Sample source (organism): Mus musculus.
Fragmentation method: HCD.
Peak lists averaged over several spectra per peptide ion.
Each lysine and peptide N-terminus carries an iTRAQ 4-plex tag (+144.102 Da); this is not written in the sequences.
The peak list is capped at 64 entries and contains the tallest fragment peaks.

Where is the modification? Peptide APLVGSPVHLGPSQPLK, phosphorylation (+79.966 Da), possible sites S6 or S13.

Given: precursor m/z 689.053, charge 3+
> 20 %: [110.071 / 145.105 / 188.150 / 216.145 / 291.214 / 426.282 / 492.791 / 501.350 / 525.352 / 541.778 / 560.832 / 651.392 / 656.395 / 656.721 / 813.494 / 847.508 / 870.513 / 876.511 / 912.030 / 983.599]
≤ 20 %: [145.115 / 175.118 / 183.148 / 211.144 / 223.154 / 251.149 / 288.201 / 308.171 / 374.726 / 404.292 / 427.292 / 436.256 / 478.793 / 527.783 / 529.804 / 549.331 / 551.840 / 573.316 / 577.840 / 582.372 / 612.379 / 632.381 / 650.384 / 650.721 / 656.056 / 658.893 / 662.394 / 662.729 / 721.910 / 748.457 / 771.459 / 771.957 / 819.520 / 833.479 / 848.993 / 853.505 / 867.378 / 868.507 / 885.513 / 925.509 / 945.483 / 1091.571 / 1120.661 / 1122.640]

The modification is located at S6, i.e. APLVGS(+79.97)PVHLGPSQPLK. Localization to S6 is in line with y9++ at 560.832, y6 at 813.494 and y7 at 870.513; localization to S13 is not.

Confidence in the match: 0.99
Explained peaks: 870.513: y7 | 501.350: y3 | 110.071: imm. H | 656.721: parent-H3PO4+++ isotope | 876.511: y16-H3PO4++ | 813.494: y6 | 216.145: b1 | 560.832: y9++ | 651.392: b6-H3PO4 | 656.395: parent-H3PO4+++ | 983.599: y8 | 492.791: b9-H3PO4++ | 291.214: y1 | 541.778: b9++ | 847.508: b8-H3PO4 | 525.352: b4 | 188.150: a1 | 426.282: b3 | 145.105: whole tag | 658.893: y11++ | 945.483: b8 | 721.910: y13-H3PO4++ | 251.149: int. HL | 1120.661: y9 | 211.144: int. PL | 223.154: int. HL-CO | 925.509: y16++ | 577.840: b11-H3PO4++ | 582.372: b5 | 183.148: int. PL-CO | 612.379: y4-NH3 | 549.331: b10-H3PO4++ | 650.384: y11-NH3++ | 427.292: b3 isotope | 308.171: int. HLG